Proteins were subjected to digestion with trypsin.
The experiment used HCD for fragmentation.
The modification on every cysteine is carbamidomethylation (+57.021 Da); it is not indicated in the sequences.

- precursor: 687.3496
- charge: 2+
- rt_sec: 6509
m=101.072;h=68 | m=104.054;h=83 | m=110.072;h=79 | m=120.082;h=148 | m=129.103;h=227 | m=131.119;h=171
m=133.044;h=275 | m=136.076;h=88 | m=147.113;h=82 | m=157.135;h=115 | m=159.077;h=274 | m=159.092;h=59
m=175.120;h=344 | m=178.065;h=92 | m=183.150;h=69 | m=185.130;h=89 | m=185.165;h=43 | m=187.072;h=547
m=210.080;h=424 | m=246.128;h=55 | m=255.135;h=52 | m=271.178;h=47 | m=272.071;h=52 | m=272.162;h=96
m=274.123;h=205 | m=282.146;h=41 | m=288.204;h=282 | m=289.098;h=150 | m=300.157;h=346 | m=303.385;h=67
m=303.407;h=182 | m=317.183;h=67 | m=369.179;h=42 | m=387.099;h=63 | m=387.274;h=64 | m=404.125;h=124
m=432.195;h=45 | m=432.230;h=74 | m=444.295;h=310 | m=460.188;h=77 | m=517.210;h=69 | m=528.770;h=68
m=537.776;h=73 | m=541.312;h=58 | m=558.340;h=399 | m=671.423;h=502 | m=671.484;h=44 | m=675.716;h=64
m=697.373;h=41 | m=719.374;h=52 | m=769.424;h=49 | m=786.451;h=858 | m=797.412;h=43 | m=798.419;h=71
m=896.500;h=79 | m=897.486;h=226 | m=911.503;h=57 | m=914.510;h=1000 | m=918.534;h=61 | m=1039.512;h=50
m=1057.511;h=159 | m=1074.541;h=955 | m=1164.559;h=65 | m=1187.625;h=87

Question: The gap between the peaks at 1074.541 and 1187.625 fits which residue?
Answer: For a gap of 113.084, the match is leucine or isoleucine (L/I), with residue mass 113.084.

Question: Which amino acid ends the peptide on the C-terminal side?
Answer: Arginine [R].

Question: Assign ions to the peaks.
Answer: 175.120 = y1 +R, 288.204 = y2 +L, 387.274 = y3 +V, 444.295 = y4 +G, 558.340 = y5 +N, 671.423 = y6 +L, 786.451 = y7 +D, 914.510 = y8 +Q, 1074.541 = y9 +C, 537.776 = y9++, 1187.625 = y10 +L, 187.072 = b2 +DA, 300.157 = b3 +L, 460.188 = b4 +C, 271.178 = y2-NH3, 541.312 = y5-NH3, 769.424 = y7-NH3, 896.500 = y8-H2O, 897.486 = y8-NH3, 1057.511 = y9-NH3, 528.770 = y9-H2O++, 282.146 = b3-H2O, 159.077 = a2, 272.162 = a3, 432.195 = a4, 157.135 = int AL-CO, 185.130 = int AL, 246.128 = int LC-CO, 274.123 = int LC, 289.098 = int CQ, 404.125 = int CQD, 517.210 = int LCQD, 101.072 = imm(Q), 133.044 = imm(C(cam))

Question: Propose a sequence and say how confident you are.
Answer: DALCQDLNGVLR
Confidence: secure
Alternatives: none

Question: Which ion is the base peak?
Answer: The annotation at m/z 914.510 is y8, which stands for the last 8 residues (QDLNGVLR), charge 1+.

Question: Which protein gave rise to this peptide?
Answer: Salivary glue protein Sgs-3 (Sgs3, P02840), residues 278 to 289.

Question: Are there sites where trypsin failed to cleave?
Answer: It has none.

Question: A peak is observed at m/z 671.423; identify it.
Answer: Ion y6 is the peak at m/z 671.423: the last 6 residues (LNGVLR), charge 1+.